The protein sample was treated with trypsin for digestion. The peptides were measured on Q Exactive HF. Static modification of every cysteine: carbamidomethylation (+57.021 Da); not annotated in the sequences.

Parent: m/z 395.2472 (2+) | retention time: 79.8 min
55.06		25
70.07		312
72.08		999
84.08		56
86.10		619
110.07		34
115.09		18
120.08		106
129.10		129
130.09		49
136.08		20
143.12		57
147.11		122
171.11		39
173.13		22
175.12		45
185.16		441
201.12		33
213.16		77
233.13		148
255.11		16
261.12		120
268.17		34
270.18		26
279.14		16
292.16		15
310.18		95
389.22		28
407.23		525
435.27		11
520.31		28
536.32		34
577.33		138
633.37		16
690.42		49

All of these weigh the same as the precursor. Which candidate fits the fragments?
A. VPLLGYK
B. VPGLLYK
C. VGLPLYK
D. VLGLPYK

D - VLGLPYK. Counting the matched b and y ions gives 3 for A, 3 for B, 5 for C and 8 for D.

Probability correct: 99%
Ions assigned:
- 147.11: y1
- 310.18: y2
- 407.23: y3
- 520.31: y4
- 577.33: y5
- 690.42: y6
- 213.16: b2
- 270.18: b3
- 129.10: y1-H2O
- 130.09: y1-NH3
- 292.16: y2-H2O
- 389.22: y3-H2O
- 185.16: a2
- 143.12: LG-CO internal
- 171.11: LG internal
- 233.13: PY-CO internal
- 261.12: PY internal
- 268.17: GLP internal
- 70.07: Imm-P
- 72.08: Imm-V
- 84.08: Imm-K-NH3
- 86.10: Imm-L/I
- 136.08: Imm-Y